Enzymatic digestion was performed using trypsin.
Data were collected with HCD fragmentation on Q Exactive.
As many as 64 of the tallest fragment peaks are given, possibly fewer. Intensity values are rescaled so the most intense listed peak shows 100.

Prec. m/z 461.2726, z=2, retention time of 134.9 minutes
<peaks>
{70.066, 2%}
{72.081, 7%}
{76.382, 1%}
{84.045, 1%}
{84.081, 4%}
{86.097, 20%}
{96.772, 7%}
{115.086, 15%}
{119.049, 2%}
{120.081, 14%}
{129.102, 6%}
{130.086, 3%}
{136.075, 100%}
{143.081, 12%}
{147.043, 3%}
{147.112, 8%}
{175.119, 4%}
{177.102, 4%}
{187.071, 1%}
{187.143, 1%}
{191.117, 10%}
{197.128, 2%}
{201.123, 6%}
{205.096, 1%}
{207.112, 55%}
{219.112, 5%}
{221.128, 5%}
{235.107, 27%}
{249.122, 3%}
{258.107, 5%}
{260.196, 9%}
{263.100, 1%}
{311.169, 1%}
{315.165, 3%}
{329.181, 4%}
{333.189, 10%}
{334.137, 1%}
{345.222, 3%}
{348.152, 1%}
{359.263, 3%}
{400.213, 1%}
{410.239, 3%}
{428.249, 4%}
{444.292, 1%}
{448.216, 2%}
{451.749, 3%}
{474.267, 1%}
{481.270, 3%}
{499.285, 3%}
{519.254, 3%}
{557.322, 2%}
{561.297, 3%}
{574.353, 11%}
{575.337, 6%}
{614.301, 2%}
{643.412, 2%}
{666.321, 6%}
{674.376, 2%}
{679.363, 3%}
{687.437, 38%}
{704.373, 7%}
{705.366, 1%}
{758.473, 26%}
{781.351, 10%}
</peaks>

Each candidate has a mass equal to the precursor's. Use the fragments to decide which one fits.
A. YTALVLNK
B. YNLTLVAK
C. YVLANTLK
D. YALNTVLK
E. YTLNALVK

Option D. Matched fragment ions of the b and y series: 2 for A, 2 for B, 4 for C, 7 for D and 3 for E.

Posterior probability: 98%
Marked peaks: y1 at 147.112 | y2 at 260.196 | y3 at 359.263 | y5 at 574.353 | y6 at 687.437 | y7 at 758.473 | b2 at 235.107 | y1-H2O at 129.102 | y1-NH3 at 130.086 | y5-NH3 at 557.322 | a2 at 207.112 | int. TV at 201.123 | int. LNT-H2O at 311.169 | int. NTV at 315.165 | int. LNT at 329.181 | int. LNTV at 428.249 | imm. V at 72.081 | imm. K-NH3 at 84.081 | imm. L/I at 86.097 | imm. Y at 136.075